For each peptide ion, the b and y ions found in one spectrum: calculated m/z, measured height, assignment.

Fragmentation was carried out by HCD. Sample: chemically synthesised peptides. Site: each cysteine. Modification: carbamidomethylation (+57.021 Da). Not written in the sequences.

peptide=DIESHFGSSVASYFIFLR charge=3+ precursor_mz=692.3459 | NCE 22
175.119 = 100 [y1+]
229.118 = 40 [b2+]
288.203 = 100 [y2+]
348.216 = 40 [y5++]
429.747 = 130 [y6++]
435.271 = 370 [y3+]
473.263 = 110 [y7++]
508.782 = 90 [y8++]
530.241 = 180 [b10++]
548.355 = 450 [y4+]
565.759 = 330 [b11++]
609.275 = 250 [b12++]
690.807 = 120 [b13++]
695.424 = 1000 [y5+]
764.341 = 260 [b14++]
820.883 = 40 [b15++]
858.487 = 330 [y6+]
859.438 = 30 [y15++]
894.417 = 40 [b16++]
923.960 = 200 [y16++]
945.519 = 770 [y7+]
960.406 = 210 [b9+]
1016.556 = 400 [y8+]
1059.474 = 230 [b10+]
1130.511 = 200 [b11+]
1217.543 = 150 [b12+]
1380.607 = 40 [b13+]

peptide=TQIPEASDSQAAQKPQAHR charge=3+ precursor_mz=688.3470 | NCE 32
175.119 = 70 [y1+]
230.114 = 1000 [b2+]
312.178 = 50 [y2+]
343.198 = 110 [b3+]
383.215 = 30 [y3+]
468.262 = 10 [y8++]
608.326 = 330 [y5+]
611.326 = 70 [y11++]
668.839 = 10 [y12++]
712.355 = 60 [y13++]
736.421 = 90 [y6+]
747.874 = 170 [y14++]
812.395 = 90 [y15++]
860.922 = 940 [y16++]
864.480 = 80 [y7+]
917.464 = 130 [y17++]
935.517 = 110 [y8+]
1006.554 = 90 [y9+]
1134.613 = 30 [y10+]
1221.645 = 60 [y11+]
1336.672 = 20 [y12+]
1423.704 = 30 [y13+]
1494.741 = 20 [y14+]

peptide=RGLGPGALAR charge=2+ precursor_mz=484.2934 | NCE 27
175.119 = 1000 [y1+]
246.156 = 40 [y2+]
292.679 = 30 [y6++]
305.177 = 130 [b7++]
327.214 = 60 [b3+]
361.719 = 80 [b8++]
384.235 = 70 [b4+]
397.238 = 50 [b9++]
487.299 = 130 [y5+]
538.310 = 70 [b6+]
584.352 = 90 [y6+]
609.347 = 380 [b7+]
641.373 = 100 [y7+]
722.431 = 370 [b8+]
754.457 = 70 [y8+]
793.468 = 600 [b9+]
811.478 = 430 [y9+]